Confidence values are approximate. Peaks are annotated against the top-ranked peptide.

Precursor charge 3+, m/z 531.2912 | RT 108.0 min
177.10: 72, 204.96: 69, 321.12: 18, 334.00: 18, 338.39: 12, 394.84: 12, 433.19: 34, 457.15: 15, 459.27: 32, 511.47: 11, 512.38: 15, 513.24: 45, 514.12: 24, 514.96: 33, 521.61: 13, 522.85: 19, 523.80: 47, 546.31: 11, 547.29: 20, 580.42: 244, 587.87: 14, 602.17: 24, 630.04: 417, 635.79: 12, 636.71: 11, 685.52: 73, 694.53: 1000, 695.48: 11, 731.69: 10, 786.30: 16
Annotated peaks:
177.10  a2
204.96  b2
433.19  b4
580.42  y10(2+)
602.17  b11(2+)
630.04  y11(2+)
685.52  y12-H2O(2+)
694.53  y12(2+)
Candidate: GFEVIEEIKSALEK
Reliability: 99%
Other contenders: none found
Molecular formula: C72H118N16O24
Monoisotopic mass: 1590.8505 Da
Precursor mass error: +0.8 ppm
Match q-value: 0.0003
Organism: Pisum sativum
Measured neutral mass: 1590.852 Da
Residues the ladder does not order: G1-F2, I5-A11, L12-K14

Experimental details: The sample analysed here came from Lathyrus oleraceus. Recorded for this sample: strain: k-3358 (low responsive); material: root; treatment: non-inoculated control; time: 4 weeks growth; medium: non-sterile soil. Protease used: trypsin. Measured on LTQ Orbitrap (CID). Fragments were measured at unit resolution, so match them within 0.5 m/z.